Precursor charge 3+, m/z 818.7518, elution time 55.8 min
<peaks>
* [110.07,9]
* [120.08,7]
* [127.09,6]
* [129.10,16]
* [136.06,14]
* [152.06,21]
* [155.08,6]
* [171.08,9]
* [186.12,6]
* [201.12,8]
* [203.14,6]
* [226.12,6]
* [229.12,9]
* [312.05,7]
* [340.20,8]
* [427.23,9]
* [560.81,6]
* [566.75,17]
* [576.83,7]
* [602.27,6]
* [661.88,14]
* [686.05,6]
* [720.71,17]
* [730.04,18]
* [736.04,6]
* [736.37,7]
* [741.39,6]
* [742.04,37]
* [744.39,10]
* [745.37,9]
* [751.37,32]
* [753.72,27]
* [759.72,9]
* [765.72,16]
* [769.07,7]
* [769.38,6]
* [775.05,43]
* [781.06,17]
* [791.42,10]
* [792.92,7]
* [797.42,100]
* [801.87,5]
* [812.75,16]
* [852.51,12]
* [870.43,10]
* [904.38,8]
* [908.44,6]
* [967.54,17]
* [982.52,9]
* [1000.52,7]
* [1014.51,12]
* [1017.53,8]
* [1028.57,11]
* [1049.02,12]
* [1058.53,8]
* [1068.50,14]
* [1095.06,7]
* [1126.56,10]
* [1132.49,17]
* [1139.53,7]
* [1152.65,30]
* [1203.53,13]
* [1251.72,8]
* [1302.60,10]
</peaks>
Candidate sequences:
1) VEGAREVEM(+15.99)DAVGKDGRVISHAI, 0.99
Mods: oxidation on M9 | Theoretical neutral mass: 2453.2333 Da | Error: +0.1 ppm | Matched intensity: 47% | Bonds covered: 12 of 22 | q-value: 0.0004 | Protein match: Carbamoyl-phosphate synthase [ammonia], mitochondrial (CPS1, P31327) | Order taken from the database: V1-E2, G3-V7, M9-D10, G13-K14, G16-R17, V18-I19, A22-I23
Explained peaks:
203.14 y2 +AI
340.20 y3 +H
427.23 y4 +S
852.51 y8
967.54 y9 +D
1152.65 y11 +GK
576.83 y11^2+
1251.72 y12 +V
661.88 y13^2+ +A
229.12 b2 +VE
741.39 b7
870.43 b8 +E
1132.49 b10 +M(+15.99)D
566.75 b10^2+
1203.53 b11 +A
602.27 b11^2+
1302.60 b12 +V
801.87 b15^2+ +GKD
908.44 b17^2+ +GR
1014.51 b19^2+ +VI
1126.56 b21^2+ +SH
1068.50 b10-CH4SO
1139.53 b11-CH4SO
1049.02 b20-H2O^2+
201.12 a2
797.42 parent-CH4SO^3+
812.75 parent-H2O^3+
110.07 immonium H

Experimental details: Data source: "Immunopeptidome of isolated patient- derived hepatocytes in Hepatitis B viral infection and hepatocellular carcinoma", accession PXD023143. Taxon: Homo sapiens. Experimental condition: extract: HLA-I bound peptides (immunoprecipitation). Undigested sample; no protease applied. Spectra were acquired by HCD fragmentation; the instrument was Orbitrap Fusion Lumos.